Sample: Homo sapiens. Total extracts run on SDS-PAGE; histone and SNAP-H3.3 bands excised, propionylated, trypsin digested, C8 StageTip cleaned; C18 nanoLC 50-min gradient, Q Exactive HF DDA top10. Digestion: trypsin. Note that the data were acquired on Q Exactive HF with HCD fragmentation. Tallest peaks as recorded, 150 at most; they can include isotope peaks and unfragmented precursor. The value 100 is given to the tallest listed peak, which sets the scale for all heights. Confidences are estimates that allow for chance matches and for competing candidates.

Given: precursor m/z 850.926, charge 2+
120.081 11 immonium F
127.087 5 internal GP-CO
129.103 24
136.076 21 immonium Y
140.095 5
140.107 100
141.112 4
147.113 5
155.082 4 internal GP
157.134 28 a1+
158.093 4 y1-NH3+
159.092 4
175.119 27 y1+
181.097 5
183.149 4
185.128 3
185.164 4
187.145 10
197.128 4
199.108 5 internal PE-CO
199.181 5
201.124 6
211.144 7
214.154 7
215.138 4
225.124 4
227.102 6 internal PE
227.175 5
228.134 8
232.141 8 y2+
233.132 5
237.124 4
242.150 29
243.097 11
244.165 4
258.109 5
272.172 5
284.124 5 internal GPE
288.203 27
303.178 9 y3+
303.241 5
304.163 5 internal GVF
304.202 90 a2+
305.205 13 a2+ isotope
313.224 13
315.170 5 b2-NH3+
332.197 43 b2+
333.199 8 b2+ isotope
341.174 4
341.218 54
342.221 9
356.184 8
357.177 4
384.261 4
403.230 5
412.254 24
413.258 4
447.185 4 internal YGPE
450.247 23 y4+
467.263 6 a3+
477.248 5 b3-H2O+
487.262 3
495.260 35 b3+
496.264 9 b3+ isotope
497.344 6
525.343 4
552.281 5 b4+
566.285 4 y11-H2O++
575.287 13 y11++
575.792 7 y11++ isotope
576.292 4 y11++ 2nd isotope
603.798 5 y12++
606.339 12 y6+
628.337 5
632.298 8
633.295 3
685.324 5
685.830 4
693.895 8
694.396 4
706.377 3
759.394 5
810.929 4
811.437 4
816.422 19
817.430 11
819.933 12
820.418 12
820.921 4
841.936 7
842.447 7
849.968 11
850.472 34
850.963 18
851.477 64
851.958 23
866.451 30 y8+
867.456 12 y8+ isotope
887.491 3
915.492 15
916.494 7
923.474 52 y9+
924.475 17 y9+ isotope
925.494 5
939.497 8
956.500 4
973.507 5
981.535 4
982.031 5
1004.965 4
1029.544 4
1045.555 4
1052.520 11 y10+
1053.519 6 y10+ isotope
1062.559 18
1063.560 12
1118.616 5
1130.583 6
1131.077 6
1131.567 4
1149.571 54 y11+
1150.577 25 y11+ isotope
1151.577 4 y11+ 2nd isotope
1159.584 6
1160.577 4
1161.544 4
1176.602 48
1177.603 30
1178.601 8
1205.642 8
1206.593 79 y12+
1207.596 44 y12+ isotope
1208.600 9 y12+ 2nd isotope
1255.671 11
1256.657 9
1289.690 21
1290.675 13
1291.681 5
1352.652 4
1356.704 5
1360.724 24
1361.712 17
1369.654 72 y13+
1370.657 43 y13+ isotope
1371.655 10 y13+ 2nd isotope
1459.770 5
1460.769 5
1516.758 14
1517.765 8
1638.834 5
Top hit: K[+56.0262]FYGPEGPYGVFAGR - 90%
Theoretical neutral mass: 1699.8358 Da
Matched intensity: 45%
Bonds covered: 11 of 14
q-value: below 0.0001
Protein: Membrane-associated progesterone receptor component 1 (PGRMC1, O00264)
Location: 105-119